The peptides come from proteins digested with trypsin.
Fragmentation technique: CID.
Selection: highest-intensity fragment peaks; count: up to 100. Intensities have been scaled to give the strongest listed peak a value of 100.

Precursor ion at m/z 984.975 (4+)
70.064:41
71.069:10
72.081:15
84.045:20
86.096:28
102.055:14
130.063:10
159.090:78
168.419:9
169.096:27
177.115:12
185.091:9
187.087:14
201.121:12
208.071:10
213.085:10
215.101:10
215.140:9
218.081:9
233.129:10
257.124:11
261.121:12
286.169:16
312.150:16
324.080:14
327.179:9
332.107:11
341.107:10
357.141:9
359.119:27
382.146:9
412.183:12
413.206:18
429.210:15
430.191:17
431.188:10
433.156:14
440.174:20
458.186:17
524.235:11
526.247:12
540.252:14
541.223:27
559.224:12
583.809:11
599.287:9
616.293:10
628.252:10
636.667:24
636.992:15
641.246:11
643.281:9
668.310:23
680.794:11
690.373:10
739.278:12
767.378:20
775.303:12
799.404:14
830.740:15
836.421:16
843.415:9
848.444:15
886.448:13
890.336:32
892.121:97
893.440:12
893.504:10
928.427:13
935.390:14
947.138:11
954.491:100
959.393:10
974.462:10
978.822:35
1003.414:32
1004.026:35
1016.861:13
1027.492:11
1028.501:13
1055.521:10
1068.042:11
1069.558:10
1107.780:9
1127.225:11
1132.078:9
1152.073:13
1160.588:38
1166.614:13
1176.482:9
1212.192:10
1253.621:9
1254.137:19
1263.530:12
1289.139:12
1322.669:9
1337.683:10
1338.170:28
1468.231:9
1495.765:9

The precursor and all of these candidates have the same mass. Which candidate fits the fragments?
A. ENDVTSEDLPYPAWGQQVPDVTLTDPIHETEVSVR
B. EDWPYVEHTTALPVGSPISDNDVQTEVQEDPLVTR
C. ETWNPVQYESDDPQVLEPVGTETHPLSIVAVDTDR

(A)
How many b and y ions does each candidate match? 23 for A, 0 for B and 0 for C.

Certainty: 99%
Peak labels:
ion	m/z
imm. P	70.064
imm. V	72.081
imm. E-H2O	84.045
imm. L/I	86.096
a1	102.055
imm. W	159.090
int. PA	169.096
int. PD-CO	185.091
int. VT	201.121
int. PD	213.085
int. DV	215.101
int. TL	215.140
int. PY-CO	233.129
int. QQ	257.124
int. PY	261.121
int. SED	332.107
b3-H2O	341.107
b3	359.119
int. PYPA	429.210
a4	430.191
int. TSED	433.156
b4-H2O	440.174
b4	458.186
int. PAWGQ	540.252
b5-H2O	541.223
y10^2	583.809
b6-H2O	628.252
y17^3	636.667
int. PAWGQQ	668.310
y6	690.373
b7	775.303
y15^2	848.444
b8	890.336
y24^3	892.121
y17^2	954.491
y26^3	978.822
b9	1003.414
y18^2	1004.026
y19^2	1068.042
y9	1069.558
y20^2	1132.078
y21-NH3^2	1152.073
y21^2	1160.588
y10	1166.614
y22^2	1253.621
b11	1263.530
y23^2	1289.139
y24^2	1337.683
y13	1495.765